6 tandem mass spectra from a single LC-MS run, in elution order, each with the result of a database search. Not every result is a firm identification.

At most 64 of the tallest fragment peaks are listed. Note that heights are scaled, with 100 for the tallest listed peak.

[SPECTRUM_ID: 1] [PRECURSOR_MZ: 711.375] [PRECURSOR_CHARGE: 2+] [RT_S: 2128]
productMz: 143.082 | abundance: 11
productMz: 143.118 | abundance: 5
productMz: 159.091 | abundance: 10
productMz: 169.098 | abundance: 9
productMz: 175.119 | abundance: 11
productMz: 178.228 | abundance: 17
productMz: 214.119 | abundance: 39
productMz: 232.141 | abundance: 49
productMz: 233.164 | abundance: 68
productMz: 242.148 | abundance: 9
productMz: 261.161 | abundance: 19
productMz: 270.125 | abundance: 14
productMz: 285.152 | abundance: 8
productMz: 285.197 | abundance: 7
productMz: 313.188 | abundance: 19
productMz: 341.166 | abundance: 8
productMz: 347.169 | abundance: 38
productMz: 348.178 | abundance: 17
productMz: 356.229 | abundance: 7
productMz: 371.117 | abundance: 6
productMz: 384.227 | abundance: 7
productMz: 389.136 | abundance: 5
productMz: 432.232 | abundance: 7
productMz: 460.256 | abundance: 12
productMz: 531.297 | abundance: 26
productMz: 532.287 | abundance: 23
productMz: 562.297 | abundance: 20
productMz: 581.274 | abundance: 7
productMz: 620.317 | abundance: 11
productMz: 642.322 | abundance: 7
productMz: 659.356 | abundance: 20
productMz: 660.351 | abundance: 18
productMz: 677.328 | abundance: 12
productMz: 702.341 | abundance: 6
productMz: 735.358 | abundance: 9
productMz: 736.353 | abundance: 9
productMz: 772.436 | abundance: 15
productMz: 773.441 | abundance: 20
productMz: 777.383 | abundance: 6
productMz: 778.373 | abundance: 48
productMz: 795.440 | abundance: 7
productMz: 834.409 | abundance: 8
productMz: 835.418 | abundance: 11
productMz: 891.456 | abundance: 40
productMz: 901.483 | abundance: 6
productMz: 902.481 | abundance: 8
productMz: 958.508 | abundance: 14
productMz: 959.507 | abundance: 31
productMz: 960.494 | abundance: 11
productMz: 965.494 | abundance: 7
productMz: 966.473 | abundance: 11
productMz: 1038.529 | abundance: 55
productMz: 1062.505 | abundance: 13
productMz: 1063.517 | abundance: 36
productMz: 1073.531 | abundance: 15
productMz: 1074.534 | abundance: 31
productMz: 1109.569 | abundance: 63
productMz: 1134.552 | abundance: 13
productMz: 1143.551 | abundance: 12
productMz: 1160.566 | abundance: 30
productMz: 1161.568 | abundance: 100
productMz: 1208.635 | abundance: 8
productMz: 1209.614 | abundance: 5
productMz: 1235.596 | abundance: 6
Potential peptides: {"AAAVAFITN[Deamidated]TASQR": "98%"}
Intensity explained: 31% | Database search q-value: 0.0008
Ions assigned: 143.082 = b2, 175.119 = y1, 214.119 = b3, 313.188 = b4, 356.229 = a5, 384.227 = b5, 531.297 = b6, 562.297 = y5, 677.328 = y6, 778.373 = y7, 891.456 = y8, 1038.529 = y9, 1109.569 = y10, 1208.635 = y11

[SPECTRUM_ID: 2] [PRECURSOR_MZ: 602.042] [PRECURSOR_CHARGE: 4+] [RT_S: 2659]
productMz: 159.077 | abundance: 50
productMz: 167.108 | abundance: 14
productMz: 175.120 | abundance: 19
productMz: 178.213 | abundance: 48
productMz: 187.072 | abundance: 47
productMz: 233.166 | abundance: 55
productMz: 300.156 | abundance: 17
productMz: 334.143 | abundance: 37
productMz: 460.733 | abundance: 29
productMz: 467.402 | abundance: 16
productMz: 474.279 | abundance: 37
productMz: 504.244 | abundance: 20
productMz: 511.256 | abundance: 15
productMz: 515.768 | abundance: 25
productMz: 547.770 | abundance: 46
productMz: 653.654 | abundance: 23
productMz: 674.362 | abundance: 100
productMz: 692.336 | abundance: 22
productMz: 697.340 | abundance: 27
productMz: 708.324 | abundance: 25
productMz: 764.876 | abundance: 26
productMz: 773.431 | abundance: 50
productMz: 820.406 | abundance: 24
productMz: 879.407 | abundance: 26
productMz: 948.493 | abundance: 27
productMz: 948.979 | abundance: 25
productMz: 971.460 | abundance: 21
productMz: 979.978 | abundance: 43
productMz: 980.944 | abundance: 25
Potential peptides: {"GEFLSNTQLDALSSM[Oxidation]VAEGNKR and a sodium ion in place of a proton (+21.982 Da), position not fixed by the fragments": "90%"}
Ions assigned: 159.077 = a2, 175.120 = y1, 187.072 = b2, 300.156 = int VAE, 334.143 = b3, 460.733 = y8^2, 474.279 = y4, 504.244 = y9^2, 515.768 = y10-64^2, 547.770 = y10^2, 653.654 = y18^3, 674.362 = y6, 708.324 = y13^2, 764.876 = y14^2, 773.431 = y7, 820.406 = y15-17^2, 971.460 = y18-17^2, 979.978 = y18^2

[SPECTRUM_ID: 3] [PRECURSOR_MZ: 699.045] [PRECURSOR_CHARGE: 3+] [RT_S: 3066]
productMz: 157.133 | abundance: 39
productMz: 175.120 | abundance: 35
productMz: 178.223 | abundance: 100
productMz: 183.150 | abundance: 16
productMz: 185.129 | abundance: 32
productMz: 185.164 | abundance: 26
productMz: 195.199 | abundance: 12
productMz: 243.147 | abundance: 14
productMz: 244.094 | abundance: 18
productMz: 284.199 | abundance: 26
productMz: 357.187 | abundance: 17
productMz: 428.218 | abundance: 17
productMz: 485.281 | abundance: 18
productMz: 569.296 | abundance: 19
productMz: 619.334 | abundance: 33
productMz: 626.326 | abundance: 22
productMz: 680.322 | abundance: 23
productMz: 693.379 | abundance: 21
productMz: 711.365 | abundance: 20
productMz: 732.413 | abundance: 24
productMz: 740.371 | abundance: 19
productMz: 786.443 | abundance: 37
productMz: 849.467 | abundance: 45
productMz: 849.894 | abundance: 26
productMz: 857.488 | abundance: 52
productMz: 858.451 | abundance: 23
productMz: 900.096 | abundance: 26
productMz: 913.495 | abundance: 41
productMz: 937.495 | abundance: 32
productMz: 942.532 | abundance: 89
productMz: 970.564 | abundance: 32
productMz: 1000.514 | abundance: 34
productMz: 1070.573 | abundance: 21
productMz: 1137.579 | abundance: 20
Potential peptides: {"AIVLDVAGAFHSPLM[Oxidation]APAAAR as its M+1 isotope": "90%"}
Intensity explained: 27% | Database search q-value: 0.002
Ions assigned: 157.133 = a2, 175.120 = y1, 185.129 = b2, 243.147 = y5^2, 284.199 = b3, 485.281 = y5, 569.296 = y11^2, 913.495 = y9, 1000.514 = y10, 1137.579 = y11

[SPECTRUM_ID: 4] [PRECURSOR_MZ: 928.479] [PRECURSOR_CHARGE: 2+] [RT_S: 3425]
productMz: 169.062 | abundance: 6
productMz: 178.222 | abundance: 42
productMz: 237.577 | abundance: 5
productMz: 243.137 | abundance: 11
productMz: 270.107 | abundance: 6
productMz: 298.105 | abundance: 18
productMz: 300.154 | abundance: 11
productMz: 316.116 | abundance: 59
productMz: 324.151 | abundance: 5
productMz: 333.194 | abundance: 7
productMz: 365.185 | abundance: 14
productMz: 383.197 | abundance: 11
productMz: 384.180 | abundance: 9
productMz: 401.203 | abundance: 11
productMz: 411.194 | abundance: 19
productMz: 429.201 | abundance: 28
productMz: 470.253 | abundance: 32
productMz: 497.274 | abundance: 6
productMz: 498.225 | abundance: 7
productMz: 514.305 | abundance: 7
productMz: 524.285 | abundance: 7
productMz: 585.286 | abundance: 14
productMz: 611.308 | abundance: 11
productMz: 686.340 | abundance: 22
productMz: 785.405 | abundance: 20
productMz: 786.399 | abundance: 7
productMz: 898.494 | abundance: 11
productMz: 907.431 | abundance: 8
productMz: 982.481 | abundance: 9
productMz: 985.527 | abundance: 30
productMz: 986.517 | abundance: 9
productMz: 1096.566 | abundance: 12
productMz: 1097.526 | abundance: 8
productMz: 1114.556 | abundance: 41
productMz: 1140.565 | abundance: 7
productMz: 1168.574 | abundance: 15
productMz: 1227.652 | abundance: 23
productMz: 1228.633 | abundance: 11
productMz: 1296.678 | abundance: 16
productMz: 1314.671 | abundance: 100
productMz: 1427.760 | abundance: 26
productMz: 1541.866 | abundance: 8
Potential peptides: not identified

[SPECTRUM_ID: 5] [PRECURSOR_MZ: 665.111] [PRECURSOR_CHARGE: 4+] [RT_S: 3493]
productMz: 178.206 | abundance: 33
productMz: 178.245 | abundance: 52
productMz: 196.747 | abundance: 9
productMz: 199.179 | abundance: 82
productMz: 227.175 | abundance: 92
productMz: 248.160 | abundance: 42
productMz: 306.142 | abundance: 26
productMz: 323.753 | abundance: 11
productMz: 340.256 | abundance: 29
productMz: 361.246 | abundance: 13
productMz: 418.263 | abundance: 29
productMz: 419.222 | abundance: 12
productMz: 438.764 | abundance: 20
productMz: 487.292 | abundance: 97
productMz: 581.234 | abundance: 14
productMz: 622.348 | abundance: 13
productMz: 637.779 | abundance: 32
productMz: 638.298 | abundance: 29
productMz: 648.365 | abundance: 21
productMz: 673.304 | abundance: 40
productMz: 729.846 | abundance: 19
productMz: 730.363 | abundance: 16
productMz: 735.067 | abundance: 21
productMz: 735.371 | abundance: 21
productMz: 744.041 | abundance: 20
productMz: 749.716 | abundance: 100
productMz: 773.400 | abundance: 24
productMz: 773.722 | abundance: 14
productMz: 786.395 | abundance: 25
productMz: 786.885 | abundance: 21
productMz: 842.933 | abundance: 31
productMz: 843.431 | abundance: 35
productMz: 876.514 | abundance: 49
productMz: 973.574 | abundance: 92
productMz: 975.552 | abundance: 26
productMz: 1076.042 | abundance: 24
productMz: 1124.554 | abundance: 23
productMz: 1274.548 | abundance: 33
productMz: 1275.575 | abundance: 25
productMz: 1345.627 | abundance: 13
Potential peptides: {"LLLAPGEEDEKPAGLIPPLTFGLTK + a calcium ion in place of two protons (+37.947 Da) (site open)": "40%"}
Ions assigned: 199.179 = a2, 227.175 = b2, 248.160 = y2, 340.256 = b3, 361.246 = y3, 418.263 = y4, 438.764 = y8^2, 487.292 = y9^2, 648.365 = y6-18, 729.846 = b14^2, 749.716 = y21^3, 773.400 = y22^3, 786.395 = b15^2, 842.933 = b16^2, 843.431 = b16^2+i, 876.514 = y8, 973.574 = y9

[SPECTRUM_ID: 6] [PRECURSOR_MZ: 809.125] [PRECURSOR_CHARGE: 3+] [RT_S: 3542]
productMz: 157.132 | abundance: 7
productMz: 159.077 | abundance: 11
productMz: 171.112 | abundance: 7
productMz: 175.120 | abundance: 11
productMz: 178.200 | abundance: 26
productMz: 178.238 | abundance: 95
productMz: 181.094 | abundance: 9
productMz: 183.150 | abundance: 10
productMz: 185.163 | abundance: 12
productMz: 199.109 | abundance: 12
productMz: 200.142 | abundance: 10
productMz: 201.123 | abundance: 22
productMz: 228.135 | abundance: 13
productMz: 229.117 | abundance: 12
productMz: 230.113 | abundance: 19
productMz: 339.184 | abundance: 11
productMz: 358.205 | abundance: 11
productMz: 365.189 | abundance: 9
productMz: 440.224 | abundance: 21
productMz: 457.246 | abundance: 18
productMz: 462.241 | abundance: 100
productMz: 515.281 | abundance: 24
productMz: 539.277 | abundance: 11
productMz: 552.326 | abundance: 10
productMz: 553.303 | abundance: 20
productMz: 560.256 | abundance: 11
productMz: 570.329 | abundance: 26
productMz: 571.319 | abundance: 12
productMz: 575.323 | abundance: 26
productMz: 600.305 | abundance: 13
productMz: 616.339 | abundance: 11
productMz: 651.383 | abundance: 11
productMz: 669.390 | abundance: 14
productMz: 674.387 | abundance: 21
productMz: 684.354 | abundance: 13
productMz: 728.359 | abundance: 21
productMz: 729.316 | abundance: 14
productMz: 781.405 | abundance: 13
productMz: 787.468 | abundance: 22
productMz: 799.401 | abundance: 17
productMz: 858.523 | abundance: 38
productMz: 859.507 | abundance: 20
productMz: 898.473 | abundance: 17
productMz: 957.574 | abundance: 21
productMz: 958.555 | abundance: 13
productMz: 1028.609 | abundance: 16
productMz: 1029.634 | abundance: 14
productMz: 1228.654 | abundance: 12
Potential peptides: {"SAALNIVPTTTGAAQAVALVIPSMK as its M+1 isotope": "99%"}
Intensity explained: 45% | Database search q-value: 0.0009
Ions assigned: 159.077 = b2, 171.112 = int AV, 199.109 = int PT, 200.142 = int LN-28, 228.135 = int LN, 230.113 = b3, 365.189 = y3, 457.246 = b5, 462.241 = y4, 553.303 = b6-17, 570.329 = b6, 575.323 = y5, 651.383 = b7-18, 669.390 = b7, 674.387 = y6, 787.468 = y7, 858.523 = y8, 957.574 = y9, 1028.609 = y10

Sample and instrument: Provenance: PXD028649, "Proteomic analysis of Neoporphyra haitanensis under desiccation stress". Taxonomy: Pyropia haitanensis. The study asks how the intertidal red alga Neoporphyra haitanensis responds at the protein level to desiccation and rehydration cycling. Thalli were air-dried to set relative water contents and then rehydrated. These runs compare fully hydrated thalli with thalli dried to 5% relative water content, using label-free proteomics. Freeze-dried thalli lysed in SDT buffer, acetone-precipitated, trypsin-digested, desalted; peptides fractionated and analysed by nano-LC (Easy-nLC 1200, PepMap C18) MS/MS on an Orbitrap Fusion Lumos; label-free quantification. Conditions of this sample: material: thalli; treatment: hydrated (control). Peptides were generated by digestion with trypsin. Tandem mass spectra were obtained on Orbitrap Fusion Lumos by means of HCD fragmentation.